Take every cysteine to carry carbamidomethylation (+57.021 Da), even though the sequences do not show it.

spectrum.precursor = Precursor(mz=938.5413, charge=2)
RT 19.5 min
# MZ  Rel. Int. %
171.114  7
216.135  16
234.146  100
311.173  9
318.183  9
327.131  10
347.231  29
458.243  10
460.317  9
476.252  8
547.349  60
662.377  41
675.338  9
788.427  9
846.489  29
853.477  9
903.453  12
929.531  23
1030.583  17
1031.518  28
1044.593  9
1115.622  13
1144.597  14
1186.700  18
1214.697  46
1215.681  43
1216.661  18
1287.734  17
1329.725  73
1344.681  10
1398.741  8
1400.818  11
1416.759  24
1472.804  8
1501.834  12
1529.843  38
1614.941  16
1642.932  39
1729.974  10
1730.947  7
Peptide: GLFSAITRPTAVN(+0.98)SLISK 99%
Mods: deamidation on N13
Elemental formula: C84H142N22O26
Bonds covered: 13 of 17
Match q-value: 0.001
From protein: E3 UFM1-protein ligase 1 (UFL1, O94874)
Position in protein: 192-209
Neutral mass: 1875.068 Da
Identified fragments: 171.114 is b2; 216.135 is y2-H2O; 234.146 is y2; 318.183 is b3; 347.231 is y3; 458.243 is b5-H2O; 460.317 is y4; 476.252 is b5; 547.349 is y5; 662.377 is y6; 846.489 is b8; 853.477 is y16++; 929.531 is precursor-H2O++; 1030.583 is y10; 1044.593 is b10; 1115.622 is b11; 1186.700 is a12; 1214.697 is b12; 1287.734 is y12; 1329.725 is b13; 1398.741 is b14-H2O; 1400.818 is y13; 1416.759 is b14; 1529.843 is b15; 1614.941 is a16; 1642.932 is b16; 1729.974 is b17

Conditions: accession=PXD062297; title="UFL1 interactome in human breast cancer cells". Organism: Homo sapiens. The study seeks binding partners of UFL1 in breast cancer cells. Flag-tagged UFL1 was pulled down from MG132-treated MDA-MB-231 cells and co-precipitated proteins identified by mass spectrometry. Recorded for this sample: strain: MDA-MB-231; material: cells; genotype: stable expression of Flag-UFL1; treatment: MG132; anti-Flag pull-down of Flag-UFL1; time: 6 h MG132; extract: anti-Flag immunoprecipitate, in-gel tryptic digest. The proteins had been digested by trypsin. These are HCD spectra acquired on Q Exactive.